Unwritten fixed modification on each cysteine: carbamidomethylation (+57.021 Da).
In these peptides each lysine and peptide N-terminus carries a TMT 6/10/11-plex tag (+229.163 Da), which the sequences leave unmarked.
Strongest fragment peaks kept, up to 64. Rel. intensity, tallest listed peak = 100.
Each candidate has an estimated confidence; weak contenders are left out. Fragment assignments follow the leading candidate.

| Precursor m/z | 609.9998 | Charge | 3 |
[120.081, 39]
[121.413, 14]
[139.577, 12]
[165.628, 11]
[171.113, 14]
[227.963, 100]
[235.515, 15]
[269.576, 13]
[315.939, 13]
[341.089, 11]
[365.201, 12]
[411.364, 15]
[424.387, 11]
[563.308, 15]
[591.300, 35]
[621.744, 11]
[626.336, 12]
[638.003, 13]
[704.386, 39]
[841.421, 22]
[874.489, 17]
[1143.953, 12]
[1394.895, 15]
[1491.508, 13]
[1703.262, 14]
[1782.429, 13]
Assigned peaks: 841.421 is y7; 591.300 is b3; 704.386 is b4; 874.489 is b6; 563.308 is a3; 120.081 is F immonium
Possible peptides: {"MTELLGLGFVDTFR": "90%"}
Elemental formula: C81[13C]4H135N18[15N]O23S | Theoretical neutral mass: 1826.9803 Da | Precursor mass error: -1.5 ppm | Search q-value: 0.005

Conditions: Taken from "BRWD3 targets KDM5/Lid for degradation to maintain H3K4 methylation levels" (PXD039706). The sample derives from Drosophila melanogaster. Peptides were generated by digestion with trypsin. The mass spectrometer used was Orbitrap Fusion, with HCD as the fragmentation method.